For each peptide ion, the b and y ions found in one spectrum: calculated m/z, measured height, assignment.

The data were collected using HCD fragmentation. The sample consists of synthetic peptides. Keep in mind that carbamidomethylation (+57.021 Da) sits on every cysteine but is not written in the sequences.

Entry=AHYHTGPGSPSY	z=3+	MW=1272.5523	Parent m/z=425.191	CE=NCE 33
#m/z	Intensität	Zuordnung
182.081	100.00	y1
209.103	36.28	b2
269.113	8.31	y2
334.151	10.58	b6++
366.166	5.75	y3
372.167	16.17	b3
411.188	22.53	b8++
454.704	15.23	b9++
509.226	14.37	b4
610.273	4.99	b5
667.295	24.01	b6
821.369	7.30	b8
908.401	7.97	b9
//

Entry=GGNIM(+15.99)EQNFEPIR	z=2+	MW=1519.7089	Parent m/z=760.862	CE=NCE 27
#m/z	Intensität	Zuordnung
115.050	3.97	b2
175.119	19.13	y1
229.093	42.46	b3
288.203	3.06	y2
342.177	15.26	b4
385.256	100.00	y3
489.213	10.45	b5
514.298	34.45	y4
590.277	10.83	y9++
618.255	7.62	b6
646.819	9.62	y10++
661.367	22.05	y5
703.840	1.87	y11++
746.314	5.38	b7
775.410	37.21	y6
860.357	3.75	b8
903.468	35.96	y7
1007.425	5.24	b9
1032.511	63.13	y8
1136.468	7.59	b10
1179.546	63.62	y9
1292.630	4.14	y10
1346.604	1.30	b12
//

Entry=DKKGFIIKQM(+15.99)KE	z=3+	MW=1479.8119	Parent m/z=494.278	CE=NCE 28
#m/z	Intensität	Zuordnung
148.060	28.84	y1
244.129	19.90	b2
276.128	1.12	y4++
276.155	8.82	y2
288.661	1.19	b5++
340.176	12.63	y5++
345.203	11.04	b6++
372.224	5.81	b3
396.718	11.27	y6++
401.745	6.93	b7++
423.191	6.55	y3
453.260	6.63	y7++
465.792	7.78	b8++
526.794	2.28	y8++
529.821	3.99	b9++
551.249	15.47	y4
555.305	42.31	y9++
576.314	5.91	b5
603.339	8.19	b10++
619.352	100.00	y10++
667.387	15.52	b11++
679.344	29.44	y5
683.400	1.39	y11++
689.398	18.59	b6
792.428	11.01	y6
802.482	11.01	b7
905.512	1.39	y7
930.577	1.67	b8
//

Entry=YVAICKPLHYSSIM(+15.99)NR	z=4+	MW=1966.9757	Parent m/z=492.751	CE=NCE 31
#m/z	Intensität	Zuordnung
175.119	100.00	y1
263.139	33.37	b2
289.162	10.02	y2
334.176	11.98	b3
436.197	37.35	y3
447.260	5.47	b4
507.915	20.23	y12+++
512.237	29.71	y8++
545.610	17.27	y13+++
549.281	16.04	y4
569.289	46.29	y14+++
602.311	15.32	y15+++
636.313	51.17	y5
681.353	22.78	y11++
723.345	53.66	y6
761.369	73.54	y12++
817.911	20.26	y13++
840.418	4.29	b14++
853.429	6.87	y14++
886.409	30.69	y7
1023.468	5.73	y8
1233.604	8.06	y10
//

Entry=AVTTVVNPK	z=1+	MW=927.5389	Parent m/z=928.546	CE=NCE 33
#m/z	Intensität	Zuordnung
147.113	15.09	y1
171.113	23.13	b2
244.166	91.31	y2
272.160	22.64	b3
358.208	100.00	y3
373.208	50.54	b4
457.277	56.84	y4
472.277	78.17	b5
556.345	14.39	y5
571.345	24.41	b6
657.393	12.96	y6
685.388	7.29	b7
758.441	12.60	y7
//

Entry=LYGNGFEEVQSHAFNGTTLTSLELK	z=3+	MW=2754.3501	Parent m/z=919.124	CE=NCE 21
#m/z	Intensität	Zuordnung
147.113	3.47	y1
260.197	8.00	y2
277.155	73.05	b2
334.176	16.03	b3
448.219	18.38	b4
589.356	7.59	y5
652.309	10.86	b6
690.403	15.71	y6
716.828	9.01	b13++
766.409	8.22	y14++
781.352	12.35	b7
803.487	13.40	y7
809.925	11.99	y15++
847.384	7.42	b15++
873.955	20.54	y16++
904.535	11.89	y8
910.394	12.02	b8
923.489	14.56	y17++
988.010	18.35	y18++
1052.531	42.16	y19++
1062.604	21.51	y10
1126.066	18.10	y20++
1127.524	6.74	b21++
1154.576	30.57	y21++
1176.647	16.35	y11
1211.598	17.46	y22++
1240.109	100.00	y23++
1323.715	7.35	y12
1531.812	6.59	y14
//

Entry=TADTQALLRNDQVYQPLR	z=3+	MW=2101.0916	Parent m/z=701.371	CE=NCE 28
#m/z	Intensität	Zuordnung
173.092	26.51	b2
175.119	7.44	y1
288.119	15.89	b3
385.256	12.01	y3
389.167	6.57	b4
513.314	5.62	y4
588.262	5.24	b6
600.304	1.60	b11++
644.841	16.43	y10++
664.334	2.72	b12++
676.378	27.76	y5
701.383	95.31	y11++
757.926	27.93	y12++
775.446	9.57	y6
793.444	58.84	y13++
857.473	38.70	y14++
903.505	15.20	y7
907.997	36.43	y15++
965.511	100.00	y16++
1001.029	8.56	y17++
1132.575	2.11	y9
//

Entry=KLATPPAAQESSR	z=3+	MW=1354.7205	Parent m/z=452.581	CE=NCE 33
#m/z	Intensität	Zuordnung
175.119	18.27	y1
256.166	22.75	b5++
262.151	13.42	y2
303.646	2.99	y5++
304.692	13.13	b6++
313.223	3.98	b3
339.164	1.58	y6++
340.211	3.02	b7++
349.183	65.92	y3
375.729	3.31	b8++
414.271	67.43	b4
423.209	9.11	y8++
471.736	17.76	y9++
478.226	100.00	y4
511.324	62.65	b5
606.284	75.24	y5
608.377	1.23	b6
677.321	58.59	y6
679.414	62.74	b7
748.358	31.84	y7
750.451	15.98	b8
845.411	19.14	y8
878.509	3.54	b9
942.464	1.09	y9
//

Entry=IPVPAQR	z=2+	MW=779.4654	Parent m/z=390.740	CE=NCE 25
#m/z	Intensität	Zuordnung
175.119	3.35	y1
211.144	20.57	b2
236.137	9.43	y4++
285.672	2.37	y5++
310.213	7.32	b3
334.198	56.15	y6++
374.215	1.39	y3
471.267	100.00	y4
570.336	18.60	y5
667.389	27.73	y6
//